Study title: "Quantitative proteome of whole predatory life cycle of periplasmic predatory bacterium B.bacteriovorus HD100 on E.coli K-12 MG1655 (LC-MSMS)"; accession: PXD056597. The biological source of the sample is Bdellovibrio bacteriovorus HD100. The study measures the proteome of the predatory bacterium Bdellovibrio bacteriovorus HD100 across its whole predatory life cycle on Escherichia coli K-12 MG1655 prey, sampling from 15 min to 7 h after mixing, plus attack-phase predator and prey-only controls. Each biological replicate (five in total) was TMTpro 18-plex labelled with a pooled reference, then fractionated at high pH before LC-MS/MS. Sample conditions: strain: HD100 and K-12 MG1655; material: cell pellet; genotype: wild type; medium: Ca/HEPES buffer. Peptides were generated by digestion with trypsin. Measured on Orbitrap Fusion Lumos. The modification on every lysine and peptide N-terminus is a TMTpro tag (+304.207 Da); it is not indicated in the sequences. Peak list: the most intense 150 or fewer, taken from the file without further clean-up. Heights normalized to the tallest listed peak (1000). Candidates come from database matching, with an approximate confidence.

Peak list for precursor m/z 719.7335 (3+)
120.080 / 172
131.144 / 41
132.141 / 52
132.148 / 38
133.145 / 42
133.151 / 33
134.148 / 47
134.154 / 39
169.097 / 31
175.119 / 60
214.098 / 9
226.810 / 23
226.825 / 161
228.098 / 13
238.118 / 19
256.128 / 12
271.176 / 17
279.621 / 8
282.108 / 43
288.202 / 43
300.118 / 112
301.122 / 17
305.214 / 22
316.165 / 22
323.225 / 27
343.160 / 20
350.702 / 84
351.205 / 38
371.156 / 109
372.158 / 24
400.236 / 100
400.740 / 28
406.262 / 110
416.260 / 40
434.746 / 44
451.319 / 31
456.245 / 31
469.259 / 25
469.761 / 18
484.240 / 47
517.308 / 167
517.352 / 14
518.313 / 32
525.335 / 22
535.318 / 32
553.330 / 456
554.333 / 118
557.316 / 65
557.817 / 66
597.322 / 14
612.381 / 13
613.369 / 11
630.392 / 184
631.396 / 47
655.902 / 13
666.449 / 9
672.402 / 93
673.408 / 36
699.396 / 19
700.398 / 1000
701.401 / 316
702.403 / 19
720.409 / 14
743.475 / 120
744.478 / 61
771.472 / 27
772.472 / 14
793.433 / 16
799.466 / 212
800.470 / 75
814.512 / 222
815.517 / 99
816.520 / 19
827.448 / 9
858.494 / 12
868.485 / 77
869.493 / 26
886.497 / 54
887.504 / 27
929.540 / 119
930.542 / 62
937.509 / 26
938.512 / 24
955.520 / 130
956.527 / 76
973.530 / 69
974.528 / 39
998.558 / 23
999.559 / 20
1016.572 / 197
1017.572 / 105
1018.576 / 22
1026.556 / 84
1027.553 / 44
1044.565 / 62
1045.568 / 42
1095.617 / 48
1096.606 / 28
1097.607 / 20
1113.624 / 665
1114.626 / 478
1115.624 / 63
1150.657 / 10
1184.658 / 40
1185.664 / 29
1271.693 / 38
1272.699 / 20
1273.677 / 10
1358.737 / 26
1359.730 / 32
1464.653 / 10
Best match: TFFVSSAPSDALLTQLR
P(correct): 0.99
Could also be: -
Mods: only the fixed ones
Molecular formula: C92[13C]7H158N22[15N]2O29
Calculated monoisotopic mass: 2156.1802 Da
Error: -0.7 ppm
Backbone bonds with an ion: 16 of 16
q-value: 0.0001
Protein match: Transcriptional regulator, LysR family (Bd3621, Q6MHC9)
Position in protein: 125-141
Species: Bdellovibrio bacteriovorus
Measured neutral mass: 2156.179 Da
Residues whose order the peaks leave open: none
Annotated peaks:
* 120.080 = imm. F
* 131.144 = reporter ion
* 132.141 = reporter ion
* 132.148 = reporter ion
* 133.145 = reporter ion
* 133.151 = reporter ion
* 134.148 = reporter ion
* 134.154 = reporter ion
* 169.097 = internal AP
* 175.119 = y1
* 238.118 = internal SAP-H2O
* 256.128 = internal SAP
* 271.176 = y2-NH3
* 282.108 = internal PSD-H2O
* 288.202 = y2
* 300.118 = internal PSD
* 301.122 = internal PSD 13C
* 305.214 = cleaved tag
* 343.160 = internal SSAP
* 371.156 = internal APSD
* 372.158 = internal APSD 13C
* 406.262 = b1
* 416.260 = y3
* 484.240 = internal PSDAL
* 517.308 = y4
* 518.313 = y4 13C
* 525.335 = a2
* 535.318 = b2-H2O
* 553.330 = b2
* 554.333 = b2 13C
* 557.316 = y10^2
* 557.817 = y10^2 13C
* 597.322 = internal PSDALL
* 612.381 = y5-H2O
* 613.369 = y5-NH3
* 630.392 = y5
* 631.396 = y5 13C
* 672.402 = a3
* 673.408 = a3 13C
* 700.398 = b3
* 701.401 = b3 13C
* 702.403 = b3 13C2
* 743.475 = y6
* 744.478 = y6 13C
* 771.472 = a4
* 772.472 = a4 13C
* 799.466 = b4
* 800.470 = b4 13C
* 814.512 = y7
* 815.517 = y7 13C
* 816.520 = y7 13C2
* 868.485 = b5-H2O
* 869.493 = b5-H2O 13C
* 886.497 = b5
* 887.504 = b5 13C
* 929.540 = y8
* 930.542 = y8 13C
* 955.520 = b6-H2O
* 956.527 = b6-H2O 13C
* 973.530 = b6
* 974.528 = b6 13C
* 998.558 = y9-H2O
* 999.559 = y9-H2O 13C
* 1016.572 = y9
* 1017.572 = y9 13C
* 1018.576 = y9 13C2
* 1026.556 = b7-H2O
* 1027.553 = b7-H2O 13C
* 1044.565 = b7
* 1045.568 = b7 13C
* 1095.617 = y10-H2O
* 1096.606 = y10-NH3
* 1097.607 = y10-NH3 13C
* 1113.624 = y10
* 1114.626 = y10 13C
* 1115.624 = y10 13C2
* 1184.658 = y11
* 1185.664 = y11 13C
* 1271.693 = y12
* 1272.699 = y12 13C